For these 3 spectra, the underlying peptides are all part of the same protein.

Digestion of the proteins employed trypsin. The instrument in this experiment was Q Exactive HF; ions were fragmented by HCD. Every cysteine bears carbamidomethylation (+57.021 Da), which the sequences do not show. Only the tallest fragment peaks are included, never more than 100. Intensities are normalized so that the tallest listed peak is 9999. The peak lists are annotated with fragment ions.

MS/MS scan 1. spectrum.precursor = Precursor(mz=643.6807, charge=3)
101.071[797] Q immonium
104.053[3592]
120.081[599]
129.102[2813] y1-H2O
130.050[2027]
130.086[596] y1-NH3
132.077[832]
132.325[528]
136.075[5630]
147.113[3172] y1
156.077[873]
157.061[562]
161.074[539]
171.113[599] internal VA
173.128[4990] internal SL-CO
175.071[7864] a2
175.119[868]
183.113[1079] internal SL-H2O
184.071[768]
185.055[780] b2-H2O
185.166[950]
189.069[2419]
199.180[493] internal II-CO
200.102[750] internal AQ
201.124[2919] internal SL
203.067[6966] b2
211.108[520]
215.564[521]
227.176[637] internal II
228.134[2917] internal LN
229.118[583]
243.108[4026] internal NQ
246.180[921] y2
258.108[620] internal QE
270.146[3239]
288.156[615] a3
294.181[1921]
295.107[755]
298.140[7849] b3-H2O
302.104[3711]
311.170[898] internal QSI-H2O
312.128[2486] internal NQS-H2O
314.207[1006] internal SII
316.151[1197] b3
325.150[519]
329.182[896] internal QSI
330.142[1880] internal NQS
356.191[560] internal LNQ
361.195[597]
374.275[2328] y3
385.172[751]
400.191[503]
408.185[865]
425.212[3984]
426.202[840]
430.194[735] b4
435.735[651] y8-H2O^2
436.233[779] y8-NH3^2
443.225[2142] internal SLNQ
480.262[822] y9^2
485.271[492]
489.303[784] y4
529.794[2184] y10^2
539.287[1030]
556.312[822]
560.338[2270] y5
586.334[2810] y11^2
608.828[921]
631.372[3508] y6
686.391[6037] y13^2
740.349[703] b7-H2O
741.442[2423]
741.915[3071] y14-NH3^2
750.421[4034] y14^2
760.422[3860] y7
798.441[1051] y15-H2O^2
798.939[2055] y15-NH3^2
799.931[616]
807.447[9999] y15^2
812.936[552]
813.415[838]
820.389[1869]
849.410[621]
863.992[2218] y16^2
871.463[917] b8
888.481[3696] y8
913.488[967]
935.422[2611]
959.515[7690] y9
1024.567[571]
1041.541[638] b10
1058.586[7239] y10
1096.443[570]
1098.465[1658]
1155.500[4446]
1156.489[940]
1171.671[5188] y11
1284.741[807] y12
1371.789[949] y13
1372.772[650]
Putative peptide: DSLNQSIIVAQEAADKVK [99%]

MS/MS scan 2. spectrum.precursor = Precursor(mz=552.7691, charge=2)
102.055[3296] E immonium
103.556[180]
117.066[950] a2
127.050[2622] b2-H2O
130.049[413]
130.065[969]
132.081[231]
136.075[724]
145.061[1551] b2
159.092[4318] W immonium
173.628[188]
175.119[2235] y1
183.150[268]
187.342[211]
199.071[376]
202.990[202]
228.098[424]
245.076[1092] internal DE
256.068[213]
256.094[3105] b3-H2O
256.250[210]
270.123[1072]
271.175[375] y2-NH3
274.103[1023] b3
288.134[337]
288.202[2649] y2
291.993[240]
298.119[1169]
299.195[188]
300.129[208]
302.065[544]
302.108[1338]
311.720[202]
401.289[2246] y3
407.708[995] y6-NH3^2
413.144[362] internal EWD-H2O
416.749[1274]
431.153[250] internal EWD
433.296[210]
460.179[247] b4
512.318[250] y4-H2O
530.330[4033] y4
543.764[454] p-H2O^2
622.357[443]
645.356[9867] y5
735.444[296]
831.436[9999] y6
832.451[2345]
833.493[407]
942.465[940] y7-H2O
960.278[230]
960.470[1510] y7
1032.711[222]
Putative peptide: GSEWDEILR [99%]

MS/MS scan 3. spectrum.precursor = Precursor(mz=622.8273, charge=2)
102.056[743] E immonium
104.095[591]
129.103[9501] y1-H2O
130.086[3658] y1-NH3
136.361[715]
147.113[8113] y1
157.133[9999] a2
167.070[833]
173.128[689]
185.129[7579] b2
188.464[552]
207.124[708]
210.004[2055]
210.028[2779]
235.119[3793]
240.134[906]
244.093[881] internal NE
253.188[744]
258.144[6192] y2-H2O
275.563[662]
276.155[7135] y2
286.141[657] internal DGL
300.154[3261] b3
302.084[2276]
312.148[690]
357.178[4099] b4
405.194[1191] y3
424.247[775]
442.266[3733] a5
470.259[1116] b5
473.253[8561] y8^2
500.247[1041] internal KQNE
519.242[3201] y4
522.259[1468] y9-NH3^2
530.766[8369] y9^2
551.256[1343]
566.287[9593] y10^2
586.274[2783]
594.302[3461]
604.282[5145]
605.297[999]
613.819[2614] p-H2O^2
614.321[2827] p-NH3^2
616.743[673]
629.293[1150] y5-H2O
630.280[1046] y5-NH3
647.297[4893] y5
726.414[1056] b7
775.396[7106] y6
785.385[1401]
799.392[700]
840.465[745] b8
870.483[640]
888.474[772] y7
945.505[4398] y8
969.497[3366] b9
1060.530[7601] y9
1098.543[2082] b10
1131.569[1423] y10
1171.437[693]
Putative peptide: LADGLKQNEEK [99%]

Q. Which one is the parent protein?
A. Cell division protein DivIVA (BSQ49_07445, A0A3Q8CYT3, Liquorilactobacillus hordei).

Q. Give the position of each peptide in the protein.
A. LADGLKQNEEK (46-56), DSLNQSIIVAQEAADKVK (65-82), GSEWDEILR (156-164).

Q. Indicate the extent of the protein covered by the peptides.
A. Covered: 38 of 237 residues = 16%.